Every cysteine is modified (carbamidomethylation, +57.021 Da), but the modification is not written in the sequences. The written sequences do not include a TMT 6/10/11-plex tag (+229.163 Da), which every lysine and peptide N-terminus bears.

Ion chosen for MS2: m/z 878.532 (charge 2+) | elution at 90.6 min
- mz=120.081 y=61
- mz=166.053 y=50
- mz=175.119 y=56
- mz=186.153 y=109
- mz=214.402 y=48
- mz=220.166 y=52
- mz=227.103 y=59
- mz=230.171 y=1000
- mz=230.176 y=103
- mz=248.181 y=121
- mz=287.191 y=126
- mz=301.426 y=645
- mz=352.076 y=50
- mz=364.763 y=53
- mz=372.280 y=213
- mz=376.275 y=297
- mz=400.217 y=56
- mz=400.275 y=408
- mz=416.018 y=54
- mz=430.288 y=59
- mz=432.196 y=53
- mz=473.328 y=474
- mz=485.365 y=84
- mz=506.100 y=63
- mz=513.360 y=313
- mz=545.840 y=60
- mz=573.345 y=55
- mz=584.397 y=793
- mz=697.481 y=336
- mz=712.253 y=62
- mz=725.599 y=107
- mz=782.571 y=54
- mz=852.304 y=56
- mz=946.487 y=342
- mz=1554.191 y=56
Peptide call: GLIALLPCESPK (very high, 99%)
PTMs: only the fixed ones; Molecular formula: C74[13C]8H140N16[15N]2O21S; Bond coverage: 8 of 11; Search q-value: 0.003; From protein: Armadillo-like helical domain containing 1 (Armh1, E9Q963); Location: 189-200; Taxon: Mus musculus
Fragment annotation: intact tag = 230.171; b4 = 584.397; y2 = 473.328; b2 = 400.275; y6 = 946.487; b5 = 697.481; b3 = 513.360; y1 = 376.275; a2 = 372.280; b1 = 287.191; a3 = 485.365

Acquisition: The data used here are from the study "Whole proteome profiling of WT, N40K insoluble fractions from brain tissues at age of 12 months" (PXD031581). Derived from Mus musculus. Conditions of this sample: run type: fraction series; material: hippocampus; time: 12 months of age; extract: RIPA-insoluble fraction (8 M urea, 2% SDS); tmt mix: wild type and N40K transgenic; fraction: 35. Proteolysis: trypsin. MS/MS on Q Exactive HF, fragmentation by HCD.